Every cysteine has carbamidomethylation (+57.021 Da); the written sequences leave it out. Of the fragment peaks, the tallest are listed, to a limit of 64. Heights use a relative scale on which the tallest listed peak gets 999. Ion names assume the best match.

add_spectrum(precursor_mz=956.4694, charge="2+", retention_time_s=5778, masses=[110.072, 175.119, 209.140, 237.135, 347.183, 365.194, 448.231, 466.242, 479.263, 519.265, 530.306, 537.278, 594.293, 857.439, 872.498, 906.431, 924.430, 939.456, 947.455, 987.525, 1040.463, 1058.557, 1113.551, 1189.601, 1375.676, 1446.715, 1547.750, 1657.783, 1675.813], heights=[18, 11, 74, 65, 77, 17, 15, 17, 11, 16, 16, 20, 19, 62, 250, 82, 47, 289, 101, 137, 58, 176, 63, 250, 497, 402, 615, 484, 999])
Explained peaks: 175.119 (y1+) | 530.306 (y4+) | 872.498 (y7+) | 987.525 (y8+) | 1058.557 (y9+) | 1189.601 (y10+) | 1375.676 (y12+) | 1446.715 (y13+) | 1547.750 (y14+) | 1675.813 (y15+) | 237.135 (b2+) | 365.194 (b3+) | 466.242 (b4+) | 537.278 (b5+) | 347.183 (b3-H2O+) | 448.231 (b4-H2O+) | 519.265 (b5-H2O+) | 209.140 (a2+) | 110.072 (imm H)
Likeliest peptide: HVQTAGEMADTLQNQLR
Probability correct: 99%
PTMs: none | Calculated monoisotopic mass: 1910.9269 Da | Explained intensity: 75% | Cleavages seen: 10 of 16 | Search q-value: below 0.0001

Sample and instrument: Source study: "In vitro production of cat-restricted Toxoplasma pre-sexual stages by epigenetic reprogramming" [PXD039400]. Species in the dataset: Homo sapiens and Toxoplasma gondii RH. The sample: strain: RH AP2XII-1 mAID / AP2XI-2 mAID; material: infected human foreskin fibroblast cells; genotype: AP2XII-1 and AP2XI-2 conditional double knockdown (auxin-inducible degron); treatment: indole-3-acetic acid (AP2 depletion); time: 48 h; medium: DMEM with 10% fetal bovine serum. Proteolysis was carried out with trypsin. Source instrument: Q Exactive HF.